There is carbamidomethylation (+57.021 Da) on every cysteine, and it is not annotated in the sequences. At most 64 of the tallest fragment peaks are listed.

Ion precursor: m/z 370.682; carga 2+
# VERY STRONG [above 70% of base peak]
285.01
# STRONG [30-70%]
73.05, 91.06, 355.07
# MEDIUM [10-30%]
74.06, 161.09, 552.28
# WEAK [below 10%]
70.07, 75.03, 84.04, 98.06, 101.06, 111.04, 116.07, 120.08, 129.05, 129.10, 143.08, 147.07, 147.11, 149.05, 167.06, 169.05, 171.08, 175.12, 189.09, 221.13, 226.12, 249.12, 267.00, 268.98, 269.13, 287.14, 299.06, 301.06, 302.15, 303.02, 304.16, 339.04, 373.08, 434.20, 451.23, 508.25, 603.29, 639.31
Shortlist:
  TSGNSFK [uncertain, 55%]
  TSGFGSGK [outside chance, 35%]
Different peptides fit this precursor.
Peak labels (top candidate): 74.06 [a(1)]; 120.08 [Imm-F]; 129.10 [y(1)-H2O]; 147.11 [y(1)]; 161.09 [a(2)]; 171.08 [b(2)-H2O]; 189.09 [b(2)]; 552.28 [y(5)]; 639.31 [y(6)]

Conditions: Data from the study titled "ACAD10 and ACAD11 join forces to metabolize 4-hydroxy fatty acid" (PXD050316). The sample was obtained from Homo sapiens. The sample: material: cell lysate affinity pull-down; extract: anti-HA pull-down. Protein cleavage by trypsin. Which instrument and fragmentation? Orbitrap Fusion Lumos and HCD.